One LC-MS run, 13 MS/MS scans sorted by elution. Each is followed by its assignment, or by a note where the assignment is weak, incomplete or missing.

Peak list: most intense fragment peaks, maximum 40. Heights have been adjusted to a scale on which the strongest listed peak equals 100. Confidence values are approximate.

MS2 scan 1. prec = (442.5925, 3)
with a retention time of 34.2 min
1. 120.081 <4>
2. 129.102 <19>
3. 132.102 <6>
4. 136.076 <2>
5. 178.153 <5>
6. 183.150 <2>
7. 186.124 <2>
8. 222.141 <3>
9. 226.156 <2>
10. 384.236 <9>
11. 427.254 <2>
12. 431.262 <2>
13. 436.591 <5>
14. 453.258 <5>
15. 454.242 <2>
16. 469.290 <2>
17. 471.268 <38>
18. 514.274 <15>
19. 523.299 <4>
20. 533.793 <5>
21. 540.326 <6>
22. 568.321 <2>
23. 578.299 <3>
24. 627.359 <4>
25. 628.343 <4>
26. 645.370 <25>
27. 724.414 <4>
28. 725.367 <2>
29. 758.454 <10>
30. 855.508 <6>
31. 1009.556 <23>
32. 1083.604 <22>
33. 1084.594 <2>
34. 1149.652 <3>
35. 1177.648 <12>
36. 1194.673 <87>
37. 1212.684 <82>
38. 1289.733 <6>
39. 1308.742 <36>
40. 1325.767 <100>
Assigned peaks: 132.102 (y1); 645.370 (y6); 758.454 (y7); 855.508 (y8); 384.236 (b3); 471.268 (b4); 568.321 (b5); 1009.556 (b9); 533.793 (b10++); 1194.673 (b11); 627.359 (y6-H2O); 628.343 (y6-NH3); 453.258 (b4-H2O); 454.242 (b4-NH3); 1177.648 (b11-NH3); 540.326 (a5); 436.591 (prec-H2O+++); 1325.767 (prec); 186.124 (internal GK)
Candidate peptides:
- RLNSPIGRDGKL [99%]
Modified residues: none | Calculated monoisotopic mass: 1324.7575 Da | Bonds covered: 7 of 11

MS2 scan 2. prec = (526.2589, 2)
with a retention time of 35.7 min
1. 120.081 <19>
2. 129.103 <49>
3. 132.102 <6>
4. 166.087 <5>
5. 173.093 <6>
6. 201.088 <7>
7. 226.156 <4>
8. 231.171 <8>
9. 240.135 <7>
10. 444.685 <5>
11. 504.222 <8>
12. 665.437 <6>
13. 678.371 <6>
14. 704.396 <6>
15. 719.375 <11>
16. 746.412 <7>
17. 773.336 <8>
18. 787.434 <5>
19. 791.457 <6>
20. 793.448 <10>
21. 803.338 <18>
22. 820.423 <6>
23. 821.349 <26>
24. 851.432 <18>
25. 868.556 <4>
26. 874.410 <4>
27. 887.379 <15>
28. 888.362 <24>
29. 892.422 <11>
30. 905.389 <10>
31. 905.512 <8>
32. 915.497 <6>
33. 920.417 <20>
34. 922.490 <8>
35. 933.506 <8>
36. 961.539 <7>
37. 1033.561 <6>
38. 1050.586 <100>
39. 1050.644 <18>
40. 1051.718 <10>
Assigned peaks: 132.102 (y1); 231.171 (y2); 704.396 (y6); 851.432 (y7); 201.088 (b2); 821.349 (b7); 920.417 (b8); 787.434 (y7-CH4SO); 803.338 (b7-H2O); 173.093 (a2); 892.422 (a8)
Candidate peptides:
- AEM[Oxidation]ERTSVL [85%]
- something else [15%]
Modified residues: oxidation on M3 | Calculated monoisotopic mass: 1050.5016 Da | Bonds covered: 4 of 8
Likely interfering peptide: KEFEGKTLV/2 at m/z 525.80, with 719.375 (b6); 793.448 (y7); 820.423 (b7); 922.490 (y8); 933.506 (b8)

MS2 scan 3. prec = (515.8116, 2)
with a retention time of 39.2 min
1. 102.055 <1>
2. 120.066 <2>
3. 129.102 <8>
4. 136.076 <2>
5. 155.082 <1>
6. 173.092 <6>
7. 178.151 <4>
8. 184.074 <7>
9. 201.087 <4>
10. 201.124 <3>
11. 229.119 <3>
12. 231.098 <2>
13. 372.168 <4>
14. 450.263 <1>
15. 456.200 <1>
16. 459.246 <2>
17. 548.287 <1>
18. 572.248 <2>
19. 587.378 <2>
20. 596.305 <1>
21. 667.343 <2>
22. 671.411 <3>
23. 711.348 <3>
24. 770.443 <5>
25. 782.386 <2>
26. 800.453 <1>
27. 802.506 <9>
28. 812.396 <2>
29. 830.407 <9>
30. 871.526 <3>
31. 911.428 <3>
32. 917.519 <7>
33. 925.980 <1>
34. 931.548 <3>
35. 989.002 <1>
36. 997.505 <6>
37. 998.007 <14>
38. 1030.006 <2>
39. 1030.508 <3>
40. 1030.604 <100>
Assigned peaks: 587.378 (y5); 802.506 (y7); 931.548 (y8); 229.119 (b2); 671.411 (b6); 450.263 (b8++); 201.124 (a2); 102.055 (Imm-E)
Candidate peptides:
- VESKVKDIL [85%]
- something else [15%]
Modified residues: none | Calculated monoisotopic mass: 1029.6070 Da | Bonds covered: 5 of 8
Likely interfering peptide: AEYAHPLET/2 at m/z 515.75, with 120.066 (y1); 201.087 (b2); 459.246 (y4); 572.248 (b5); 596.305 (y5); 667.343 (y6); 782.386 (b7); 830.407 (y7); 911.428 (b8)

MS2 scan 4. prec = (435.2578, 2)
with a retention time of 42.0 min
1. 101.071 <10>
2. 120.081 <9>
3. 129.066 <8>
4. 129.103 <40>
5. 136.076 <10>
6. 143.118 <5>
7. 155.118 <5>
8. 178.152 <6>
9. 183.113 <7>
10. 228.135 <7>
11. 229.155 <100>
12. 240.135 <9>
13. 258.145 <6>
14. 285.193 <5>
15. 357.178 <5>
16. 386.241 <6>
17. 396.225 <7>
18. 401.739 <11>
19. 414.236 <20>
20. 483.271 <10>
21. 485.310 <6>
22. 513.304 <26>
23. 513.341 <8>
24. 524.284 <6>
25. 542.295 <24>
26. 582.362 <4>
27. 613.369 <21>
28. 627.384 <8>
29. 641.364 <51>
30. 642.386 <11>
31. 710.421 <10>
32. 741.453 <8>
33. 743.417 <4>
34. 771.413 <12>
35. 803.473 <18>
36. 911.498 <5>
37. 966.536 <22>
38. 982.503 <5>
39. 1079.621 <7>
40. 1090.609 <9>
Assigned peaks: 229.155 (y2); 513.341 (y5); 642.386 (y6); 741.453 (y7); 129.066 (b2); 228.135 (b3); 357.178 (b4); 542.295 (b6); 641.364 (b7); 524.284 (b6-H2O); 101.071 (a2); 613.369 (a7); 240.135 (internal EK-H2O); 258.145 (internal EK); 285.193 (internal KGV); 414.236 (internal VEKG)
Candidate peptides:
- GAVEKGVPL [90%]
Modified residues: none | Calculated monoisotopic mass: 868.5018 Da | Bonds covered: 5 of 8

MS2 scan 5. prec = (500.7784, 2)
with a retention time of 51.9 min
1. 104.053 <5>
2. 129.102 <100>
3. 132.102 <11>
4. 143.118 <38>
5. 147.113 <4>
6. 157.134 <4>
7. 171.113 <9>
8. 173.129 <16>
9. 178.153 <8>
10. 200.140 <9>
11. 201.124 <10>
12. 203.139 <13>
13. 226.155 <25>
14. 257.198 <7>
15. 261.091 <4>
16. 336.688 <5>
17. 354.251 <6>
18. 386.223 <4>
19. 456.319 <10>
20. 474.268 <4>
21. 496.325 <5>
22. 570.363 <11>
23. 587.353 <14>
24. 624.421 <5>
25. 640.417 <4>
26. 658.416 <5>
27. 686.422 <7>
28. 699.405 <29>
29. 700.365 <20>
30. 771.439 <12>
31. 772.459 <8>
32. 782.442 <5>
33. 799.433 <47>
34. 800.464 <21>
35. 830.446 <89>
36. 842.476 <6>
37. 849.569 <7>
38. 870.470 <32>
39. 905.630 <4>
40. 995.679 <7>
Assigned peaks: 147.113 (y1); 456.319 (y4); 570.363 (y5); 699.405 (y6); 830.446 (y7); 171.113 (b2); 129.102 (y1-H2O); 143.118 (a2); 104.053 (Imm-M)
Candidate peptides:
- GIMENPIVK [95%]
Modified residues: none | Calculated monoisotopic mass: 999.5423 Da | Bonds covered: 5 of 8

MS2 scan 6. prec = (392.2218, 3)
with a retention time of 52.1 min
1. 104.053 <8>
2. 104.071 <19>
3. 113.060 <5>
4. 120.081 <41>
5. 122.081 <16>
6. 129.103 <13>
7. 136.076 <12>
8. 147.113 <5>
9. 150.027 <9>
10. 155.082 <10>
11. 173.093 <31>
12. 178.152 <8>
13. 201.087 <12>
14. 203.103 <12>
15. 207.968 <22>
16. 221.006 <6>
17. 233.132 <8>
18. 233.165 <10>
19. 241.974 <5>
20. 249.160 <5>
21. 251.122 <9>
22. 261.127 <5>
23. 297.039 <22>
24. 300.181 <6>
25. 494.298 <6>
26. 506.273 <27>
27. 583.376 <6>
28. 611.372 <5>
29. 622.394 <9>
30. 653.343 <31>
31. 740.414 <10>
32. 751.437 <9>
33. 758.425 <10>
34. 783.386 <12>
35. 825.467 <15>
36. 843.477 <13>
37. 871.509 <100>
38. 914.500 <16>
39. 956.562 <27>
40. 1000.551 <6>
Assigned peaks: 147.113 (y1); 494.298 (y4); 622.394 (y5); 751.437 (y6); 914.500 (y7); 129.103 (y1-H2O); 233.165 (a2); 120.081 (Imm-F); 136.076 (Imm-Y)
Candidate peptides:
- FLYEKSFLK [98%]
Modified residues: none | Calculated monoisotopic mass: 1173.6434 Da | Bonds covered: 5 of 8

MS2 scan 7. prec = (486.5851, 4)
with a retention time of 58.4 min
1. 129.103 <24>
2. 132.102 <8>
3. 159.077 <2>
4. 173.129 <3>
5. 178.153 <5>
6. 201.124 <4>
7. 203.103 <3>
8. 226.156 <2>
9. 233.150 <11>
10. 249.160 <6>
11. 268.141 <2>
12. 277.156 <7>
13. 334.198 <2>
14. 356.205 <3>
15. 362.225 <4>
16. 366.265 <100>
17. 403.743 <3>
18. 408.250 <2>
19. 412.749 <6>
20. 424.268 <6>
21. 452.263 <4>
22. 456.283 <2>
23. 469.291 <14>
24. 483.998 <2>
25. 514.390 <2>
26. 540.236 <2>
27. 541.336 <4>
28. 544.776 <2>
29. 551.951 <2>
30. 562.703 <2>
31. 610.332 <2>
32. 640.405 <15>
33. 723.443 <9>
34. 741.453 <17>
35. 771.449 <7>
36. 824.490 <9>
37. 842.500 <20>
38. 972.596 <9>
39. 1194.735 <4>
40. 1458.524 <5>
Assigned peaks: 723.443 (y6); 129.103 (b2++)
Candidate peptides:
- KKAKAIKLILLVVIVFF [55%]
- something else [45%]

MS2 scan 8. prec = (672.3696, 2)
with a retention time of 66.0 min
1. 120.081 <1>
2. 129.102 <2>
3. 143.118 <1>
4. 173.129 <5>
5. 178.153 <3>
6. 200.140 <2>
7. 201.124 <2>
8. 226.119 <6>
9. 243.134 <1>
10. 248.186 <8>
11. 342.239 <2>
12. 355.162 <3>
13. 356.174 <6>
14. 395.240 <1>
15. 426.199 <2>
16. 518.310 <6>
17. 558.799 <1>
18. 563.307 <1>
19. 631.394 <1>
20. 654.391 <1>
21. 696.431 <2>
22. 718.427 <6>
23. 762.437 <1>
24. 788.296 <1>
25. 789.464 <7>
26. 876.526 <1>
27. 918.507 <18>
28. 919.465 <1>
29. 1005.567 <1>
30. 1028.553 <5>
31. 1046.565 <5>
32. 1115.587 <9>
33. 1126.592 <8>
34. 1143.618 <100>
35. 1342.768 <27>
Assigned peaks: 518.310 (y4); 631.394 (y5); 718.427 (y6); 789.464 (y7); 395.240 (y7++); 918.507 (y8); 1046.565 (y9); 1143.618 (y10); 201.124 (b2); 1028.553 (y9-H2O); 1126.592 (y10-NH3); 563.307 (y10-H2O++); 173.129 (a2); 226.119 (internal PQ); 355.162 (internal PQE); 426.199 (internal PQEA); 120.081 (Imm-F)
Candidate peptides:
- TVPQEASLPRVF [99%]
Modified residues: none | Calculated monoisotopic mass: 1342.7245 Da | Bonds covered: 7 of 11

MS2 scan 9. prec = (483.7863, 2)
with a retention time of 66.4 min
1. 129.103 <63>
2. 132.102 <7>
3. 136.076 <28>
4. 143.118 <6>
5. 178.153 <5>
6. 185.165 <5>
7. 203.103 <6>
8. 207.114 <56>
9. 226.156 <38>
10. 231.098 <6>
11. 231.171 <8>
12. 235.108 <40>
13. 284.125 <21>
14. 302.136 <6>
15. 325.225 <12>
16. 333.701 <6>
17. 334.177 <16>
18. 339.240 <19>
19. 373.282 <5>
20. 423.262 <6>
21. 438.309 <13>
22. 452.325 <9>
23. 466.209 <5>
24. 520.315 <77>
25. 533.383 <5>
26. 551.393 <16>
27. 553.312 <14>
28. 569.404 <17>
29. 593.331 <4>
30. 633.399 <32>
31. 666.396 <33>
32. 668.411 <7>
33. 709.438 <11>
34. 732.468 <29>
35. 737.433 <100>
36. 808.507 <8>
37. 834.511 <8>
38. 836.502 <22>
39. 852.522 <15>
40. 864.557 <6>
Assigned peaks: 423.262 (y3); 520.315 (y4); 633.399 (y5); 732.468 (y6); 235.108 (b2); 334.177 (b3); 207.114 (a2); 339.240 (internal LPK); 438.309 (internal VLPK); 452.325 (internal LPKL); 136.076 (Imm-Y)
Candidate peptides:
- AYVLPKLY [85%]
- something else [15%]
Modified residues: none | Calculated monoisotopic mass: 965.5586 Da | Bonds covered: 4 of 7

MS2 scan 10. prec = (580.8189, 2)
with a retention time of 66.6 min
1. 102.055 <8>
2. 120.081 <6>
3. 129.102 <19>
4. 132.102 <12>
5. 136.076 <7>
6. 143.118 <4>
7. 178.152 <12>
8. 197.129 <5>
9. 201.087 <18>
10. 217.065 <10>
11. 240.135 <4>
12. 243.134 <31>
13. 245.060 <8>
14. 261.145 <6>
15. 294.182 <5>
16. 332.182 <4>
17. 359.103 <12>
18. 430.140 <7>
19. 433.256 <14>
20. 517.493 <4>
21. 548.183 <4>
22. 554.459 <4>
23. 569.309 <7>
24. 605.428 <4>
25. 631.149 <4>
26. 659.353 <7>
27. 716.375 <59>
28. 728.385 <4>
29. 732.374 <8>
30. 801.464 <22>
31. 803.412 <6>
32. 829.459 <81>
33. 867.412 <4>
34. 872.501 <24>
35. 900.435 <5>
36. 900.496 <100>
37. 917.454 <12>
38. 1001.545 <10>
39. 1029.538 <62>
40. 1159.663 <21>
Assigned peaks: -
Candidate peptides: no reliable match

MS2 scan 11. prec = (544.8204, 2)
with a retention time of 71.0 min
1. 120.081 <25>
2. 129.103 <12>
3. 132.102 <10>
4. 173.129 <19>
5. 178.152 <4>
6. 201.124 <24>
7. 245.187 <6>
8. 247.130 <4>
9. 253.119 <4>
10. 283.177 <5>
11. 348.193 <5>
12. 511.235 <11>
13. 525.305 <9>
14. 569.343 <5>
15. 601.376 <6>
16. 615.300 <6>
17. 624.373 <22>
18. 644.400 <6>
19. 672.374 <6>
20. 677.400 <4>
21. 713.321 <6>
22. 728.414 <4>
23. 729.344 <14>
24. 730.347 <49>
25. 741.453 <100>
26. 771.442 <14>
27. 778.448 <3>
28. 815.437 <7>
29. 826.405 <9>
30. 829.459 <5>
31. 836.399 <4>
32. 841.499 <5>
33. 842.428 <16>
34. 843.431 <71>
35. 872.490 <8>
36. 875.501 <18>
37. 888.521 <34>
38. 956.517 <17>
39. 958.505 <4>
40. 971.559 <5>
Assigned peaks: 644.400 (y6); 741.453 (y7); 888.521 (y8); 201.124 (b2); 348.193 (b3); 872.490 (b8); 971.559 (b9); 173.129 (a2); 283.177 (internal PGK); 525.305 (internal PGKLE); 624.373 (internal PGKLEV); 120.081 (Imm-F)
Candidate peptides:
- SLFPGKLEVV [95%]
Modified residues: none | Calculated monoisotopic mass: 1087.6277 Da | Bonds covered: 5 of 9

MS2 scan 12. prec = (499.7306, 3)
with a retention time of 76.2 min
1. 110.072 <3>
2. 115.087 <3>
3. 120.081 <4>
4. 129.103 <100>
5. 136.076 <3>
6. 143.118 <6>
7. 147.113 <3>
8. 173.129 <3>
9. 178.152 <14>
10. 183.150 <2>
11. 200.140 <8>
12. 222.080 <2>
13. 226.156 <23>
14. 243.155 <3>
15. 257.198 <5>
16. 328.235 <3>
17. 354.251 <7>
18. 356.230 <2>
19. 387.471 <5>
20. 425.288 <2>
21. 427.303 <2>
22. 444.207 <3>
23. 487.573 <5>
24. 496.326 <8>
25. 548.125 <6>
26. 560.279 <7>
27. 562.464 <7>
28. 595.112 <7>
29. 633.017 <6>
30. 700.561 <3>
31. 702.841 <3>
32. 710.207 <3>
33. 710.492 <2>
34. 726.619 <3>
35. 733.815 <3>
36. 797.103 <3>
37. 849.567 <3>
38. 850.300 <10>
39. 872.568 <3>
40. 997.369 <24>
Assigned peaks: -
Candidate peptides: none found

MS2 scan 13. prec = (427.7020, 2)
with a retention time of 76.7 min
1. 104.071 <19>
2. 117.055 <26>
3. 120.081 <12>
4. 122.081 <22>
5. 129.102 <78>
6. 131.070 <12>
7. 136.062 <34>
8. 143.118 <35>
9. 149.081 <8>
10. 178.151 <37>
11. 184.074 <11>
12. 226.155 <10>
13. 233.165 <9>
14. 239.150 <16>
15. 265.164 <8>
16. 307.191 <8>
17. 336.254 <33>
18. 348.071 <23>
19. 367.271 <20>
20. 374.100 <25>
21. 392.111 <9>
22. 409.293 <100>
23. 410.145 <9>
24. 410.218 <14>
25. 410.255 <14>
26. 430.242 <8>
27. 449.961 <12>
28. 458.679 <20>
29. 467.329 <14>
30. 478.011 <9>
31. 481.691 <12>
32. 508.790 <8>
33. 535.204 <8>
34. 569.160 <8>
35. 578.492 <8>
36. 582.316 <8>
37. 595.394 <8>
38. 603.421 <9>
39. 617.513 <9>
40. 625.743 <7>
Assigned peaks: -
Candidate peptides: unassigned

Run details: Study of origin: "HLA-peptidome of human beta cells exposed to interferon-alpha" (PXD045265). Organism: Homo sapiens. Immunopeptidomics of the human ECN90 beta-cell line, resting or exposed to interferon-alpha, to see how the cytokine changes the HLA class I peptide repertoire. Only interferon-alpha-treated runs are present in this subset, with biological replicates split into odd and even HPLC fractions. HLA-I immunoprecipitation with W6/32 antibody, peptides eluted in 10% acetic acid, fractionated by RP-HPLC (odd/even pools), analysed on Ultimate 3000 RSLCnano with Fusion Lumos, C18 column, DDA, label-free. Digestion: none; peptides measured without protease treatment.